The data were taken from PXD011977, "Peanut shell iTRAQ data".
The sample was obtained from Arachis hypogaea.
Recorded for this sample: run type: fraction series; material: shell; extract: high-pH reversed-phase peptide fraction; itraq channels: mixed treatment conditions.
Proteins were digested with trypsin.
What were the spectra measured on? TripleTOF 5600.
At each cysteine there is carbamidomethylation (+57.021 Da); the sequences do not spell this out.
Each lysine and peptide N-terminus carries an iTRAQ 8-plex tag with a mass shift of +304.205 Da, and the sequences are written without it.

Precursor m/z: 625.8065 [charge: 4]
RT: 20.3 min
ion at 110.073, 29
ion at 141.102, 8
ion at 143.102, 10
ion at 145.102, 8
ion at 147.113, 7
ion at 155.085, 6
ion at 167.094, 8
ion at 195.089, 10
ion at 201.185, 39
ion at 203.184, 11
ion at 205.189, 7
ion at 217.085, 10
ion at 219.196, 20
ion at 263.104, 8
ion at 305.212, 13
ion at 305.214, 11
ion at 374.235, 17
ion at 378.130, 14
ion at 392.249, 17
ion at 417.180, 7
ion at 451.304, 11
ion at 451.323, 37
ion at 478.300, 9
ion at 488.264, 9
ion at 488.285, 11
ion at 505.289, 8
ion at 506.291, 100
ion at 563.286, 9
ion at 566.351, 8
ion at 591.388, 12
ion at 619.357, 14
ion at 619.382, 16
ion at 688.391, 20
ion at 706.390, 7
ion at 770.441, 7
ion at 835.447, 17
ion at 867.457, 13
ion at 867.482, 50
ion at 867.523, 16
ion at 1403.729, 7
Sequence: SNLSEFDDVQGHPGFDK
Chance of being right: 99%
Molecular formula: C96[13C]14H166N28[15N]2O36 | Calculated monoisotopic mass: 2499.2491 Da | Matched intensity: 65% | Backbone bonds with an ion: 9 of 16 | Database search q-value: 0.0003 | Source protein: 2-oxoglutarate dehydrogenase, mitochondrial (Ahy_A04g017206, A0A445DAD3) | Position in protein: 884-900 | Observed mass: 2499.197 Da | Order not fixed by the main ion series: S4-E5, F6-D7, D8-H12, G14-F15
Fragment matches: 506.291 = b2 | 867.482 = y5 | 451.323 = y1 | 110.073 = H immonium | 688.391 = b4-H2O | 835.447 = b5 | 392.249 = b1 | 619.382 = b3 | 378.130 = internal FDD | 591.388 = a3 | 305.214 = intact tag | 488.285 = b2-H2O | 195.089 = internal GH | 217.085 = internal SE | 478.300 = a2 | 263.104 = internal FD | 566.351 = y2 | 167.094 = internal GH-CO | 417.180 = internal PGFD | 770.441 = y4 | 1403.729 = y10 | 155.085 = internal PG